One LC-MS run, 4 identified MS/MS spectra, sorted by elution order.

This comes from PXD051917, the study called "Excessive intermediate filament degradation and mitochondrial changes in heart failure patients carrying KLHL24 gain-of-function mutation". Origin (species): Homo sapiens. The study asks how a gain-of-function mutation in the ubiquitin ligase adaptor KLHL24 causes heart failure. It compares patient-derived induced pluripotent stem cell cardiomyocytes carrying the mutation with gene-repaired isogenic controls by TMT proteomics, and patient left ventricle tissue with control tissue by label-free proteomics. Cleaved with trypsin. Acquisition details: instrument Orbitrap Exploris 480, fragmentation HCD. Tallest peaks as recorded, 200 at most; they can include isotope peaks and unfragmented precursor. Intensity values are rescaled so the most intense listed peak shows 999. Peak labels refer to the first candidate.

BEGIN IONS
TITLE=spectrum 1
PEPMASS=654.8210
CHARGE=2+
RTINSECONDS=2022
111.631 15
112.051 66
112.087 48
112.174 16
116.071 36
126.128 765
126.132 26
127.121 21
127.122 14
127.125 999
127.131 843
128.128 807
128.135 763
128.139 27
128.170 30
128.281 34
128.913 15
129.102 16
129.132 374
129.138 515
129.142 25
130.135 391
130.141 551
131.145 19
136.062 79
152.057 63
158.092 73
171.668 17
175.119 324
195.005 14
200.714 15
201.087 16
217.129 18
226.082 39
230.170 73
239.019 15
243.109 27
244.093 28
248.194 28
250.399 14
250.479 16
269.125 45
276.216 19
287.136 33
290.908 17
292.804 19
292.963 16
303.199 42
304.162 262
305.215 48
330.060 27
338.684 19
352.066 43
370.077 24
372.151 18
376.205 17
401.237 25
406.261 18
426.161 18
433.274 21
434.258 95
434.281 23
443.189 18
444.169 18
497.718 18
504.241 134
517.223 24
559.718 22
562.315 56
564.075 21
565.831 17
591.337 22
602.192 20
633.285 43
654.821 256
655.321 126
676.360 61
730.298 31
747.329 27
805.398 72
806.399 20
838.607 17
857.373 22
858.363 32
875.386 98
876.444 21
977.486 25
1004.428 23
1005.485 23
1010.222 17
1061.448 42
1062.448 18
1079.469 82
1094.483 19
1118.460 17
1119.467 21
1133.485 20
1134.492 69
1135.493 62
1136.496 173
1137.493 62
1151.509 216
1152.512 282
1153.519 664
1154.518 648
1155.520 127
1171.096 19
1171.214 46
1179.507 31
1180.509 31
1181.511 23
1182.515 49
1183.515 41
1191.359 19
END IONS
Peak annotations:
175.119 → y1 +R
304.162 → y2 +E
504.241 → y4 +AE
633.285 → y5 +E
747.329 → y6 +N
875.386 → y7 +Q
434.258 → b1 +[+304.2071]-E
562.315 → b2 +Q
676.360 → b3 +N
805.398 → b4 +E
876.444 → b5 +A
1005.485 → b6 +E
158.092 → y1-NH3
287.136 → y2-NH3
730.298 → y6-NH3
857.373 → y7-H2O
858.363 → y7-NH3
406.261 → a1
977.486 → a6
654.821 → precursor 2+
372.151 → internal-QNE
443.189 → internal-QNEA
444.169 → internal-NEAE
112.087 → imm. R-NH3
305.215 → cleaved tag
126.128 → reporter
126.132 → reporter
127.121 → reporter
127.122 → reporter
127.125 → reporter
127.131 → reporter
128.128 → reporter
128.135 → reporter
128.139 → reporter
129.132 → reporter
129.138 → reporter
129.142 → reporter
130.135 → reporter
130.141 → reporter
131.145 → reporter
655.321 → precursor 2+ 13C
806.399 → b4 13C
Match: [+304.2071]-EQNEAEER, 0.99
PTMs: a TMTpro tag on the N-terminus

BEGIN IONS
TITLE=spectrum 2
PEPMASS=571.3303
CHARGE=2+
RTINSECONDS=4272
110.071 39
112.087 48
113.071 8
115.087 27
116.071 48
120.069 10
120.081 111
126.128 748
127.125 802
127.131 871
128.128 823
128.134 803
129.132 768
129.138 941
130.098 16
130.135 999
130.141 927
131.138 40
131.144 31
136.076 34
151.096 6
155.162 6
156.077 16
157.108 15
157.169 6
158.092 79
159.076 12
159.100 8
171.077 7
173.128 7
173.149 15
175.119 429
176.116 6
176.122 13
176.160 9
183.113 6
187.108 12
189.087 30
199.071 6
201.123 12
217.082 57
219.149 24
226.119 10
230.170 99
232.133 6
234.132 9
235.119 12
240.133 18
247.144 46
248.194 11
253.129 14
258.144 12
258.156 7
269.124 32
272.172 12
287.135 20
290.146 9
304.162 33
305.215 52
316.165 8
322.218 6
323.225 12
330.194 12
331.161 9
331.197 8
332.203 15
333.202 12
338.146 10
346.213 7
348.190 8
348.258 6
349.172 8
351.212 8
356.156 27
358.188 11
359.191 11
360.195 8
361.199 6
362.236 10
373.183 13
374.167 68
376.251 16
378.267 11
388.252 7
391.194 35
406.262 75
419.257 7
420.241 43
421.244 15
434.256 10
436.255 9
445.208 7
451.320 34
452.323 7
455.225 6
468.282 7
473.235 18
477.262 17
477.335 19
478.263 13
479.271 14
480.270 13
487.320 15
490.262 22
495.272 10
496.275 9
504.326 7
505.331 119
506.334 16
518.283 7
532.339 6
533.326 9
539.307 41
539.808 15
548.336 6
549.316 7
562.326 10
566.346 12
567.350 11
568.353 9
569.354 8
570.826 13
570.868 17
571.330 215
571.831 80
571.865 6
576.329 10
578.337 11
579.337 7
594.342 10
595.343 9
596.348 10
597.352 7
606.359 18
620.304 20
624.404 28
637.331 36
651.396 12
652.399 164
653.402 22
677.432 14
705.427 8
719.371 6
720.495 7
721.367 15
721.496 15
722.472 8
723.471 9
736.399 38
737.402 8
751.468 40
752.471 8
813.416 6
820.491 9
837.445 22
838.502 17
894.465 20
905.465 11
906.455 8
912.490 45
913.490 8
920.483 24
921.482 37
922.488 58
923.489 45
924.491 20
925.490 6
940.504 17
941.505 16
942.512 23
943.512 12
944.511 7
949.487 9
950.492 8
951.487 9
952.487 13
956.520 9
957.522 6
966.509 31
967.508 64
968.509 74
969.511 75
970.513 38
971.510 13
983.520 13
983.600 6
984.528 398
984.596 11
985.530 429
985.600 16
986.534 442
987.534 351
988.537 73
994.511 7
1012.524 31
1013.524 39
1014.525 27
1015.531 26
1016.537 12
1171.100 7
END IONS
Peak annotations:
175.119 → y1 +R
304.162 → y2 +E
391.194 → y3 +S
490.262 → y4 +V
637.331 → y5 +F
736.399 → y6 +V
406.262 → b1 +[+304.2071]-T
505.331 → b2 +V
652.399 → b3 +F
751.468 → b4 +V
838.502 → b5 +S
157.108 → y1-H2O
158.092 → y1-NH3
287.135 → y2-NH3
373.183 → y3-H2O
374.167 → y3-NH3
473.235 → y4-NH3
620.304 → y5-NH3
719.371 → y6-NH3
487.320 → b2-H2O
820.491 → b5-H2O
378.267 → a1
477.335 → a2
624.404 → a3
723.471 → a4
562.326 → precursor-H2O 2+
571.330 → precursor 2+
346.213 → internal-VFV
112.087 → imm. R-NH3
120.081 → imm. F
305.215 → cleaved tag
126.128 → reporter
127.125 → reporter
127.131 → reporter
128.128 → reporter
128.134 → reporter
129.132 → reporter
129.138 → reporter
130.135 → reporter
130.141 → reporter
131.138 → reporter
131.144 → reporter
176.122 → y1 13C
506.334 → b2 13C
571.831 → precursor 2+ 13C
653.402 → b3 13C
737.402 → y6 13C
752.471 → b4 13C
Match: [+304.2071]-TVFVSER, 0.99
PTMs: a TMTpro tag on the N-terminus

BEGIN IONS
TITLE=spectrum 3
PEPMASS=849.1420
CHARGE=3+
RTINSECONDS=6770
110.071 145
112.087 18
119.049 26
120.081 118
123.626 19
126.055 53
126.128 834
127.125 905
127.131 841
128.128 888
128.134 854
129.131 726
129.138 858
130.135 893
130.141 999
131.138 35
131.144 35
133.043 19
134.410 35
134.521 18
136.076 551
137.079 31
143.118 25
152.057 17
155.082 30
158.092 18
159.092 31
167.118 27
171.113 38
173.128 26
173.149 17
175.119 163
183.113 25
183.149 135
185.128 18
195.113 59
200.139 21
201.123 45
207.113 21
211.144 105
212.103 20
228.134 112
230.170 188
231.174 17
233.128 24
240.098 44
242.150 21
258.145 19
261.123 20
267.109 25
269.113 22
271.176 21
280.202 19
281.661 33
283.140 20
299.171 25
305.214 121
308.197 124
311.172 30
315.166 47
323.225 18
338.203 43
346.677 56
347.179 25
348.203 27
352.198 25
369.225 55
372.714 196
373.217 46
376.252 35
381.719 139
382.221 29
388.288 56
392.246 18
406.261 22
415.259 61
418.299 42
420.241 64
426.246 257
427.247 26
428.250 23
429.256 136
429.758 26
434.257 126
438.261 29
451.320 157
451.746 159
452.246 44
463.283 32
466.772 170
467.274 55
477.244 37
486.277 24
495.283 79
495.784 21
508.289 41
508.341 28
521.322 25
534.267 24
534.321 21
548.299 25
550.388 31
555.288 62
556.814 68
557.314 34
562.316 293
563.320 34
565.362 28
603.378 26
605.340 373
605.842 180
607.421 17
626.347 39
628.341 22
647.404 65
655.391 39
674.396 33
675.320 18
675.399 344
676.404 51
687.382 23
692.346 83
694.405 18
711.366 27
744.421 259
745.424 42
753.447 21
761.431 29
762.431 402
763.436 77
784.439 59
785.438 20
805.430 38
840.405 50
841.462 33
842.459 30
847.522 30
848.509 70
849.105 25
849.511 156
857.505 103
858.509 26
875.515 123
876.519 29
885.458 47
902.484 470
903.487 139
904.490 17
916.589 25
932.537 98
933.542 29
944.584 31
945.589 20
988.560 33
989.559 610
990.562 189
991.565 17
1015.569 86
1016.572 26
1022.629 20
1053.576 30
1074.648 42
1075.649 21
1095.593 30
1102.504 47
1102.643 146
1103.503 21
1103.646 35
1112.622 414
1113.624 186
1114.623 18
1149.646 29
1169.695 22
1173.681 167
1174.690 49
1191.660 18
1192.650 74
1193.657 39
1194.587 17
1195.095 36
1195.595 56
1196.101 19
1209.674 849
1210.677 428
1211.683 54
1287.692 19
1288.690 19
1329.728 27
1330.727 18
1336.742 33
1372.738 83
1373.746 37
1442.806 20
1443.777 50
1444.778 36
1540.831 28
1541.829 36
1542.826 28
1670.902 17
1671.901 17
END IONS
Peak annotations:
175.119 → y1 +R
369.225 → y3 +PP
426.246 → y4 +G
555.288 → y5 +E
692.346 → y6 +H
346.677 → y6 2+
805.430 → y7 +L
902.484 → y8 +P
451.746 → y8 2+
1015.569 → y9 +L
508.289 → y9 2+
1112.622 → y10 +P
556.814 → y10 2+
1209.674 → y11 +P
605.340 → y11 2+
1372.738 → y12 +Y
1443.777 → y13 +A
1670.902 → y16 +GGL
434.257 → b1 +[+304.2071]-E
562.316 → b2 +Q
675.399 → b3 +I
762.431 → b4 +S
875.515 → b5 +I
932.537 → b6 +G
989.559 → b7 +G
1102.643 → b8 +L
1173.681 → b9 +A
1336.742 → b10 +Y
158.092 → y1-NH3
352.198 → y3-NH3
675.320 → y6-NH3
885.458 → y8-NH3
1095.593 → y10-NH3
548.299 → y10-NH3 2+
1191.660 → y11-H2O
1192.650 → y11-NH3
744.421 → b4-H2O
857.505 → b5-H2O
406.261 → a1
534.321 → a2
647.404 → a3
847.522 → a5
1074.648 → a8
143.118 → internal-IG-CO
155.082 → internal-GP
167.118 → internal-PP-CO
171.113 → internal-IG
173.128 → internal-IS-CO
183.113 → internal-IS-H2O
183.149 → internal-PL-CO
185.128 → internal-LA
195.113 → internal-PP
201.123 → internal-IS
211.144 → internal-PL
228.134 → internal-IGG
233.128 → internal-YP-CO
242.150 → internal-QI
258.145 → internal-SIG
261.123 → internal-YP
267.109 → internal-HE
299.171 → internal-GGLA
308.197 → internal-PPL
315.166 → internal-SIGG
348.203 → internal-PLH
477.244 → internal-PLHE
534.267 → internal-PLHEG
655.391 → internal-PPLPLH
687.382 → internal-PLPLHE
110.071 → imm. H
112.087 → imm. R-NH3
136.076 → imm. Y
305.214 → cleaved tag
126.128 → reporter
127.125 → reporter
127.131 → reporter
128.128 → reporter
128.134 → reporter
129.131 → reporter
129.138 → reporter
130.135 → reporter
130.141 → reporter
131.138 → reporter
131.144 → reporter
137.079 → imm. Y 13C
347.179 → y6 2+ 13C
427.247 → y4 13C
452.246 → y8 2+ 13C
557.314 → y10 2+ 13C
563.320 → b2 13C
605.842 → y11 2+ 13C
676.404 → b3 13C
745.424 → b4-H2O 13C
763.436 → b4 13C
858.509 → b5-H2O 13C
876.519 → b5 13C
903.487 → y8 13C
904.490 → y8 13C2
933.542 → b6 13C
990.562 → b7 13C
991.565 → b7 13C2
1016.572 → y9 13C
1075.649 → a8 13C
1103.646 → b8 13C
1113.624 → y10 13C
1114.623 → y10 13C2
1174.690 → b9 13C
1193.657 → y11-NH3 13C
1210.677 → y11 13C
1211.683 → y11 13C2
1373.746 → y12 13C
1444.778 → y13 13C
1671.901 → y16 13C
Match: [+304.2071]-EQISIGGLAYPPLPLHEGPPR, 0.99
PTMs: a TMTpro tag on the N-terminus
Likely co-fragmented peptide: [+304.2071]-DAGYEFDIC[+57.0215]FTSVQK[+304.2071]R, 3+, precursor 848.77. Ions: y2 607.421, b4 711.366, b5 840.405, y6 1022.629, b7 1102.504, y7 1169.695, y8 1329.728, y9 1442.806

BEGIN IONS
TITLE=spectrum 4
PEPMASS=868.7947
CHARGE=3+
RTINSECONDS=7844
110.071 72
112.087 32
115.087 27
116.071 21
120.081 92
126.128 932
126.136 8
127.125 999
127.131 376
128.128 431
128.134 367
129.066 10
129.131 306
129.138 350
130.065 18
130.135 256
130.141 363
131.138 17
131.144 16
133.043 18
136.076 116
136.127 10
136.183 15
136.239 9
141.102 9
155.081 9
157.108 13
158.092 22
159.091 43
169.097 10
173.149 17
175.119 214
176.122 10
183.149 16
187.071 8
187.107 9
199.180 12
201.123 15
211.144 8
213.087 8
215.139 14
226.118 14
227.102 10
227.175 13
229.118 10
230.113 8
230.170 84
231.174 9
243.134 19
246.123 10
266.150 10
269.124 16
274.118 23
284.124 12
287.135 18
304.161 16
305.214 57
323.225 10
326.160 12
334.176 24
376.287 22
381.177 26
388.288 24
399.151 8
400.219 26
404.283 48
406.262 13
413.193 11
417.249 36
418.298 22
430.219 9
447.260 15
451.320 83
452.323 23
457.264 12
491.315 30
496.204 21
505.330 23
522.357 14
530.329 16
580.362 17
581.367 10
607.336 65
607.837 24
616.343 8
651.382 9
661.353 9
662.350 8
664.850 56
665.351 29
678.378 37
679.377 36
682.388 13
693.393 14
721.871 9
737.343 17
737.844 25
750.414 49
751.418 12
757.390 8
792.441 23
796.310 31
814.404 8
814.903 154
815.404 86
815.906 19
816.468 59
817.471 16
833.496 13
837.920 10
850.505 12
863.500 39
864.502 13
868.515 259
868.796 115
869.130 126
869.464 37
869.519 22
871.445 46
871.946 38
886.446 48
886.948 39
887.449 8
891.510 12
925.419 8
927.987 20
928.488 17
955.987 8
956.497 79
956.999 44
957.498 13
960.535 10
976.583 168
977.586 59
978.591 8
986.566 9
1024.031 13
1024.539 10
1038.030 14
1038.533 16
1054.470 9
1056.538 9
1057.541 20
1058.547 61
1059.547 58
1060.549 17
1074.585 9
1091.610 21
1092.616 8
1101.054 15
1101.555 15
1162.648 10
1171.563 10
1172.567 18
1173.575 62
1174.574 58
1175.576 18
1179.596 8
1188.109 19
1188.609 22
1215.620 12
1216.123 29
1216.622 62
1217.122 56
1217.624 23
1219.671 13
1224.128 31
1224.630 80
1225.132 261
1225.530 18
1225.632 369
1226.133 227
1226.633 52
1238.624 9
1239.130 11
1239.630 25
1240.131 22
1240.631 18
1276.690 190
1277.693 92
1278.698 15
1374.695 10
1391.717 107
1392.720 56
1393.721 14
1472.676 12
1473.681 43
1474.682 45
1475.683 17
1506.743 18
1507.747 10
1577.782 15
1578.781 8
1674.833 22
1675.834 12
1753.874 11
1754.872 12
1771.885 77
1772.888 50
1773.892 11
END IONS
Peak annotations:
175.119 → y1 +R
304.161 → y2 +E
417.249 → y3 +L
530.329 → y4 +I
693.393 → y5 +Y
750.414 → y6 +G
863.500 → y7 +L
976.583 → y8 +I
1091.610 → y9 +D
1162.648 → y10 +A
1219.671 → y11 +G
1276.690 → y12 +G
1391.717 → y13 +D
1506.743 → y14 +D
1577.782 → y15 +A
1674.833 → y16 +P
837.920 → y16 2+
1771.885 → y17 +P
886.446 → y17 2+
1057.541 → y19 2+ +WR
1101.054 → y20 2+ +S
404.283 → b1 +[+304.2071]-V
491.315 → b2 +S
833.496 → b4 +WR
607.336 → b8 2+
664.850 → b9 2+ +D
721.871 → b11 2+ +GG
757.390 → b12 2+ +A
814.903 → b13 2+ +D
871.445 → b14 2+ +I
927.987 → b15 2+ +L
956.497 → b16 2+ +G
1038.030 → b17 2+ +Y
157.108 → y1-H2O
158.092 → y1-NH3
287.135 → y2-NH3
400.219 → y3-NH3
1074.585 → y9-NH3
1374.695 → y13-NH3
1753.874 → y17-H2O
955.987 → y18-NH3 2+
816.468 → b4-NH3
457.264 → b5-NH3 2+
376.287 → a1
868.796 → precursor 3+
129.066 → internal-GA
141.102 → internal-PA-CO
169.097 → internal-PA
187.071 → internal-AD
199.180 → internal-IL-CO
201.123 → internal-DI-CO
215.139 → internal-LE-CO
227.175 → internal-IL
229.118 → internal-DI
243.134 → internal-LE
246.123 → internal-SW-CO
266.150 → internal-PPA
274.118 → internal-SW
284.124 → internal-PAD
334.176 → internal-LGY
381.177 → internal-PPAD
399.151 → internal-PADD
430.219 → internal-SWR
447.260 → internal-ILGY
496.204 → internal-PPADD
112.087 → imm. R-NH3
136.076 → imm. Y
159.091 → imm. W
305.214 → cleaved tag
126.128 → reporter
126.136 → reporter
127.125 → reporter
127.131 → reporter
128.128 → reporter
128.134 → reporter
129.131 → reporter
129.138 → reporter
130.135 → reporter
130.141 → reporter
131.138 → reporter
131.144 → reporter
176.122 → y1 13C
607.837 → b8 2+ 13C
665.351 → b9 2+ 13C
751.418 → y6 13C
815.404 → b13 2+ 13C
815.906 → b13 2+ 13C2
817.471 → b4-NH3 13C
864.502 → y7 13C
869.130 → precursor 3+ 13C
869.464 → precursor 3+ 13C2
871.946 → b14 2+ 13C
886.948 → y17 2+ 13C
887.449 → y17 2+ 13C2
928.488 → b15 2+ 13C
956.999 → b16 2+ 13C
957.498 → b16 2+ 13C2
977.586 → y8 13C
978.591 → y8 13C2
1038.533 → b17 2+ 13C
1092.616 → y9 13C
1101.555 → y20 2+ 13C
1277.693 → y12 13C
1278.698 → y12 13C2
1392.720 → y13 13C
1393.721 → y13 13C2
1507.747 → y14 13C
1578.781 → y15 13C
1675.834 → y16 13C
1754.872 → y17-H2O 13C
1772.888 → y17 13C
1773.892 → y17 13C2
Match: [+304.2071]-VSWRPPADDGGADILGYILER, 0.99
PTMs: a TMTpro tag on the N-terminus